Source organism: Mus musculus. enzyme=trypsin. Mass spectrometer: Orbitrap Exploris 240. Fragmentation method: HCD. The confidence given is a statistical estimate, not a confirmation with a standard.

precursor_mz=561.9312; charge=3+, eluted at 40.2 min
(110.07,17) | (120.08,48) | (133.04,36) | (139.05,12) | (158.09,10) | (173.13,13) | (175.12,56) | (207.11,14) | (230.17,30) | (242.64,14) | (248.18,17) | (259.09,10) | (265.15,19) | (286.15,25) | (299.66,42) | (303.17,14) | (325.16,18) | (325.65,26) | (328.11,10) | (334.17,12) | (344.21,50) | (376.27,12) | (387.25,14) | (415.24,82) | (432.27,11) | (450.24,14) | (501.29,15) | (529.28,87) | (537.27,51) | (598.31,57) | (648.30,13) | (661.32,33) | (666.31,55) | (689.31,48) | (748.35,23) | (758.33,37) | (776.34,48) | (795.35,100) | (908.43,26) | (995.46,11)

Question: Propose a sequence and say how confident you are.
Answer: (+229.16)-NANC(+57.02)SIEESFQR
Reliability: almost certain

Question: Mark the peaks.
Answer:
y1 175.12
y2 303.17
y3 450.24
y4 537.27
y5 666.31
y6 795.35
y7 908.43
y8 995.46
b1 344.21
b2 415.24
b3 529.28
b4 689.31
b5 776.34
y1-NH3 158.09
y2-NH3 286.15
y5-H2O 648.30
b5-H2O 758.33
a2 387.25
a3 501.29
a4 661.32
a5 748.35
int EE 259.09
F immonium 120.08
C(cam) immonium 133.04
intact tag 230.17

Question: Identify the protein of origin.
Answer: Hydroxymethylglutaryl-CoA lyase, mitochondrial (Hmgcl, P38060), residues 138 to 149.

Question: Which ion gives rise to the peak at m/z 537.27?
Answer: The m/z 537.27 peak is y4, meaning the last 4 residues (SFQR), charge 1+.

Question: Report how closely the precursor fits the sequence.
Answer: By calculation the m/z is 561.9368, which means an error of -9.9 ppm.

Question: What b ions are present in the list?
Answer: b1, b2, b3, b4 and b5.